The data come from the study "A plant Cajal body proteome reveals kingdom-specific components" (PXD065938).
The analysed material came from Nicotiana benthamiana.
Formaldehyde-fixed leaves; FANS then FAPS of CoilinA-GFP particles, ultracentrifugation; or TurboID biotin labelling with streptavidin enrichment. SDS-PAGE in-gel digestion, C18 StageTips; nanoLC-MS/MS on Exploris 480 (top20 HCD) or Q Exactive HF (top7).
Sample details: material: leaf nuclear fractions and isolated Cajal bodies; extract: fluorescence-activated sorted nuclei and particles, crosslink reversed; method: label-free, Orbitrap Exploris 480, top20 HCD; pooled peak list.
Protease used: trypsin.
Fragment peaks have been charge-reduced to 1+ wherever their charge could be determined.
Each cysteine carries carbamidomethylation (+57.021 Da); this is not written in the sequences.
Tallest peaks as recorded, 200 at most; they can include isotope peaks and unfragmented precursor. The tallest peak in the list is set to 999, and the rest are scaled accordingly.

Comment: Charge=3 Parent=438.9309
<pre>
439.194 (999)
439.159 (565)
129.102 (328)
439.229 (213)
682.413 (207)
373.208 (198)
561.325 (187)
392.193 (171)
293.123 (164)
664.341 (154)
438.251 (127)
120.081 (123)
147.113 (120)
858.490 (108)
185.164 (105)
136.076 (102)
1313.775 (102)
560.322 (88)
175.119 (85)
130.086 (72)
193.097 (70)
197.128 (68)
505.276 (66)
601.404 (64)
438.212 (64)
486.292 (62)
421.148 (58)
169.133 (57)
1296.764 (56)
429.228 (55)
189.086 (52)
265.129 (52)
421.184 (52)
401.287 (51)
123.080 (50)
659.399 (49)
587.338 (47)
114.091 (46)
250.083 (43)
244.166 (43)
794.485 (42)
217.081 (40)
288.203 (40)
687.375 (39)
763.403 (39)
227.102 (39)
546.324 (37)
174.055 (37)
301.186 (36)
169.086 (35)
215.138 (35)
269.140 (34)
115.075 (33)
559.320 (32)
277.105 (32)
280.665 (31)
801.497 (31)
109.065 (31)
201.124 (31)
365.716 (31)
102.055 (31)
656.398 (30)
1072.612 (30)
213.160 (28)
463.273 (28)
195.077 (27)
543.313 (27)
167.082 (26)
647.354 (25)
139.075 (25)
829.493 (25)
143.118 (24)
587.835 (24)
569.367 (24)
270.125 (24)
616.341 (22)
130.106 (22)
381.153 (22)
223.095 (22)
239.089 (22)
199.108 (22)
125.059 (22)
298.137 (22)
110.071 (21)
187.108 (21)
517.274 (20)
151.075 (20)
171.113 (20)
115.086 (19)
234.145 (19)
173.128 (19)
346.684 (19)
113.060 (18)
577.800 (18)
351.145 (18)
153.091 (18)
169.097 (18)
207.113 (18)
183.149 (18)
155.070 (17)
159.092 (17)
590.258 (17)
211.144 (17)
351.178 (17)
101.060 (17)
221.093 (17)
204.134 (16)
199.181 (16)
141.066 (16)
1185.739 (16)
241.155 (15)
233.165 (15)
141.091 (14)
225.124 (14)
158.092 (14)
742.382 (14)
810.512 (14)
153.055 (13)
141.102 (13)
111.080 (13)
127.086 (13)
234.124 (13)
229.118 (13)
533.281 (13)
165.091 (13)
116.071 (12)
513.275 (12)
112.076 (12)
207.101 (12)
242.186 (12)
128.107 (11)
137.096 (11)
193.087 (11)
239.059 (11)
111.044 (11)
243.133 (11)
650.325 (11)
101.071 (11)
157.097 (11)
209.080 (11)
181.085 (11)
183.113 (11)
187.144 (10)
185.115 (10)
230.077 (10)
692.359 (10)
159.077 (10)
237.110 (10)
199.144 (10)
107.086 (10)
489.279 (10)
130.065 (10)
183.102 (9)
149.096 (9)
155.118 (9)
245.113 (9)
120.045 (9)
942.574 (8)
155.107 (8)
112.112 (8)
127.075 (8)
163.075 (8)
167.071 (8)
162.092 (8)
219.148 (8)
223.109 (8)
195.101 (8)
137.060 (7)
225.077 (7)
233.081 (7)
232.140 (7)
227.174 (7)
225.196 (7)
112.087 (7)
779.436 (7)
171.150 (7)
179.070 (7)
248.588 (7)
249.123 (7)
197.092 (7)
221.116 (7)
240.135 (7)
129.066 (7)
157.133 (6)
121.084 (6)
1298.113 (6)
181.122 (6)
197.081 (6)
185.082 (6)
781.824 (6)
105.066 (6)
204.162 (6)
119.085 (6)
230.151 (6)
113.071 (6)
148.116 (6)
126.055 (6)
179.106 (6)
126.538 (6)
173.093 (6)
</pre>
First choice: (+26)-EHVIKPVIPEK
ID confidence: 85%
Modifications: an acetaldehyde adduct on the N-terminus | Theoretical neutral mass: 1313.7707 Da | Share of listed intensity explained: 21% | Cleavages seen: 8 of 10 | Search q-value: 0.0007 | Precursor neutral mass: 1313.771 Da | Order not fixed by the main ion series: E1-H2, P9-E10
Peaks accounted for: 102.055 -> E immonium; 110.071 -> H immonium; 129.102 -> y1-H2O; 130.086 -> y1-NH3; 130.106 -> y1-H2O isotope; 147.113 -> y1; 148.116 -> y1 isotope; 187.108 -> y3^2+; 265.129 -> a2; 293.123 -> b2; 365.716 -> b6^2+; 373.208 -> y3; 392.193 -> b3; 486.292 -> y4; 505.276 -> b4; 616.341 -> b5-NH3; 682.413 -> y6; 801.497 -> a7; 810.512 -> y7; 829.493 -> b7; 942.574 -> b8